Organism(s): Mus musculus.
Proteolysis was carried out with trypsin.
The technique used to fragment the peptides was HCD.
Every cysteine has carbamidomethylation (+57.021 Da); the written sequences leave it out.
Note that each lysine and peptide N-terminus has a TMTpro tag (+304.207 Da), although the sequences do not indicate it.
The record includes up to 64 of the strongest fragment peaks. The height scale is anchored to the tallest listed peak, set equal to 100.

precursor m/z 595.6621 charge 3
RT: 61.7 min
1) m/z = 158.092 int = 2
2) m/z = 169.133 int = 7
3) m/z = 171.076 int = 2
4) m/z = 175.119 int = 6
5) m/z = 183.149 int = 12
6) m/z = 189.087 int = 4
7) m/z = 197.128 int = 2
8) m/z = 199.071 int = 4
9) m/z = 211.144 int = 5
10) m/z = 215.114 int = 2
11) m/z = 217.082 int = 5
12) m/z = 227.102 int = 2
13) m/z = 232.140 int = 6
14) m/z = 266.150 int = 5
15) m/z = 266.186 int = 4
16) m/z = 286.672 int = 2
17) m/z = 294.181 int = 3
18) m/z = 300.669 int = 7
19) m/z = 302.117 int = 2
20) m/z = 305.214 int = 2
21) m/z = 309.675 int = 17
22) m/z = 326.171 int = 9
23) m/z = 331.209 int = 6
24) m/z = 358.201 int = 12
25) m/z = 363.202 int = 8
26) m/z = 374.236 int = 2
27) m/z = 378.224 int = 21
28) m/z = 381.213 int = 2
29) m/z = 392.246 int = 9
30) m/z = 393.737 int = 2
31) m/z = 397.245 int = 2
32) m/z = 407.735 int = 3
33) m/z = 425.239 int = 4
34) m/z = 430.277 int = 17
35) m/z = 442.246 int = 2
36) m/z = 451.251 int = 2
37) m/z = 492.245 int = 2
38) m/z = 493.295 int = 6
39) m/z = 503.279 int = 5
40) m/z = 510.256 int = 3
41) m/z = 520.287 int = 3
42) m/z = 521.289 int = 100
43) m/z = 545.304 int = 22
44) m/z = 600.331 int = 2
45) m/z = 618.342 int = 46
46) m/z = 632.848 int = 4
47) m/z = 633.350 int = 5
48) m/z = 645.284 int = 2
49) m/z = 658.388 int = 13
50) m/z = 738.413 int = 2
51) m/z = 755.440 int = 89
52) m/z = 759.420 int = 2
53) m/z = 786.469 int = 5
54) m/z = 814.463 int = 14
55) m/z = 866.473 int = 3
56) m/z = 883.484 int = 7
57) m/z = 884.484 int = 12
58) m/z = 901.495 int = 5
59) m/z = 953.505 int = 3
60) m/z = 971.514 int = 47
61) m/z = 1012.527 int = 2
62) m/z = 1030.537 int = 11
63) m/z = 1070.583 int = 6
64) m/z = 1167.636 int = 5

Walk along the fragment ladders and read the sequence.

Converting the precursor at m/z 595.6621 (3+) to neutral mass gives 1783.964 Da.

y series (read from the C-terminus; start 19.018, water plus a proton):
y1 175.119: +156.101 = R
y2 232.140: +57.021 = G
y3 331.209: +99.069 = V
y4 430.277: +99.068 = V
y5 545.304: +115.027 = D
y6 658.388: +113.084 = L/I
y7 755.440: +97.052 = P
y8 884.484: +129.044 = E
y9 971.514: +87.030 = S
y10 1070.583: +99.069 = V
y11 1167.636: +97.053 = P
From the last y ion to the intact peptide (MH+): 617.34 = residues not identified by this step

b ladder, starting at 1.007 for a proton, read from the N-terminus:
b1 392.246: +391.239 = S with the terminal +304.21
b2 521.289: +129.043 = E
b3 618.342: +97.053 = P
b5 814.463: +196.121 = perhaps P + V (order unknown)
b6 901.495: +87.032 = S
b7 1030.537: +129.042 = E

Peptide: SEPPVSEPLDVVGR | calculated mass: 1783.964 Da. The steps do not tell L from I, so the letters chosen there are not shown by the ladders.

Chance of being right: 0.99
Interpreted peaks: 158.092 [y1-NH3], 169.133 [internal PV-CO], 175.119 [y1], 183.149 [internal PL-CO], 189.087 [internal SE-CO], 197.128 [internal PV], 199.071 [internal SE-H2O], 211.144 [internal PL], 215.114 [y2-NH3], 217.082 [internal SE], 227.102 [internal EP], 232.140 [y2], 294.181 [internal PPV], 305.214 [intact tag], 326.171 [internal PLD], 331.209 [y3], 378.224 [y7++], 381.213 [internal PPVS], 392.246 [b1], 425.239 [internal PLDV], 430.277 [y4], 493.295 [a2], 503.279 [b2-H2O], 510.256 [internal PPVSE], 521.289 [b2], 545.304 [y5], 600.331 [b3-H2O], 618.342 [b3], 632.848 [y12++], 633.350 [y12++ isotope], 658.388 [y6], 738.413 [y7-NH3], 755.440 [y7], 786.469 [a5], 814.463 [b5], 866.473 [y8-H2O], 883.484 [b6-H2O], 884.484 [y8], 901.495 [b6], 953.505 [y9-H2O], 971.514 [y9], 1012.527 [b7-H2O], 1030.537 [b7], 1070.583 [y10], 1167.636 [y11]